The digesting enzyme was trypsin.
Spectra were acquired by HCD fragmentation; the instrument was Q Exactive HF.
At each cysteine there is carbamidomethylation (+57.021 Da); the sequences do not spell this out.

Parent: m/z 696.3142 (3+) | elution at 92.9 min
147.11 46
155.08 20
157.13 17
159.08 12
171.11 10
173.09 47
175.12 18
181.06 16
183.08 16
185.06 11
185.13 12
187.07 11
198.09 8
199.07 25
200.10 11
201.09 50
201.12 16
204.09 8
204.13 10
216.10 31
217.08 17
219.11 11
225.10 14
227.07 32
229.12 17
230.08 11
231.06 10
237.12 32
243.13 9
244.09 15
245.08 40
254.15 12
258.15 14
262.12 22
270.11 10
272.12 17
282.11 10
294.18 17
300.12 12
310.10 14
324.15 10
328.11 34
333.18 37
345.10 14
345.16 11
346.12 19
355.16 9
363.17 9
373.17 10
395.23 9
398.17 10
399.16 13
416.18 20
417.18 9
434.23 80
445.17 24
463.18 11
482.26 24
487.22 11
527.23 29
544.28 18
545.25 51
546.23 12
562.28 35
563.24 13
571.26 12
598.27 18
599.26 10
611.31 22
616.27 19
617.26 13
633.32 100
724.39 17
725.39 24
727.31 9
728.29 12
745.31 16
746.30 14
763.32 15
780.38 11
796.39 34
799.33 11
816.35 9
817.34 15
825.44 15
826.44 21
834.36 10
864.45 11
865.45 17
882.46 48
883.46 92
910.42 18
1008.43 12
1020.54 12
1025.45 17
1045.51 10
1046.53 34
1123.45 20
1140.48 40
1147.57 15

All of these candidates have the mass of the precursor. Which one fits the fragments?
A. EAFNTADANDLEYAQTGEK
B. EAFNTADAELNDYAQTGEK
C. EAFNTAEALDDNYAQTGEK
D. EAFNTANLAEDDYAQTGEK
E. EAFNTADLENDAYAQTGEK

It is C, EAFNTAEALDDNYAQTGEK. Matches (b and y ions) = 9 for A, 10 for B, 13 for C, 9 for D and 9 for E.

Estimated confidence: 0.99
Peak labels:
  147.11 y1
  333.18 y3
  434.23 y4
  562.28 y5
  633.32 y6
  796.39 y7
  910.42 y8
  1025.45 y9
  1140.48 y10
  201.09 b2
  563.24 b5
  763.32 b7
  834.36 b8
  258.15 y2-H2O
  544.28 y5-H2O
  1008.43 y9-NH3
  1123.45 y10-NH3
  183.08 b2-H2O
  445.17 b4-NH3
  616.27 b6-H2O
  617.26 b6-NH3
  745.31 b7-H2O
  746.30 b7-NH3
  816.35 b8-H2O
  817.34 b8-NH3
  173.09 a2
  272.12 int AEA
  345.10 int DDN
  345.16 int FNT-H2O
  363.17 int FNT
Probable co-eluting peptide: EDTYGTIESTFK, charge 2, m/z 695.82; its peaks: b2 245.08, y2 294.18, b3 346.12, y3 395.23, y4 482.26, y5 611.31, y6 724.39, y7 825.44, y8 882.46